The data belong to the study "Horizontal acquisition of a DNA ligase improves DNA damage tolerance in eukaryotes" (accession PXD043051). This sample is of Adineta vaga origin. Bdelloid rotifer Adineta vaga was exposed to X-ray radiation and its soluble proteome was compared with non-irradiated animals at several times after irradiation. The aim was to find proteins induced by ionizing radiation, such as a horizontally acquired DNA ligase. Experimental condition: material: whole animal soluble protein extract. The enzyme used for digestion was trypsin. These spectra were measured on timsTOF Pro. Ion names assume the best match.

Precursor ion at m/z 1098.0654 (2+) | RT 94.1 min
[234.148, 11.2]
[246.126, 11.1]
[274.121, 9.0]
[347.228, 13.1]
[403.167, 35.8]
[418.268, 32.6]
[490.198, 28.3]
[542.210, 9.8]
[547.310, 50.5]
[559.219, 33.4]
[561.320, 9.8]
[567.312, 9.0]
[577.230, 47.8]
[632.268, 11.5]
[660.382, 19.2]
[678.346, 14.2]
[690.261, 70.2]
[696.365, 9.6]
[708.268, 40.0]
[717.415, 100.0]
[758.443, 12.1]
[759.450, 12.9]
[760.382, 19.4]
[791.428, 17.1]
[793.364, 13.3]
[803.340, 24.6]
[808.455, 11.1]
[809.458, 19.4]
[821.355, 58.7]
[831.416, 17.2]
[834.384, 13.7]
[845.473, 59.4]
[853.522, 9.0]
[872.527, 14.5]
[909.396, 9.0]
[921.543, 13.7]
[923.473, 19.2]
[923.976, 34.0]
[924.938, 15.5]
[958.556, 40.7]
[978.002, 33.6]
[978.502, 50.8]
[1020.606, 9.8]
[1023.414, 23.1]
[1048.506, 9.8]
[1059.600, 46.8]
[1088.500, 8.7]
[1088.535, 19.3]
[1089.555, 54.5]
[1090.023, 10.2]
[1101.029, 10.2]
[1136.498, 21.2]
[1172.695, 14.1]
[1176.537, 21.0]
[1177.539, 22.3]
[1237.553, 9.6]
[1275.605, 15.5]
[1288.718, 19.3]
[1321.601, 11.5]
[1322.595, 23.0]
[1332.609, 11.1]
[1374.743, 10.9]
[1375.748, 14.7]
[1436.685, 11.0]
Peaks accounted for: -
Top candidate: unassigned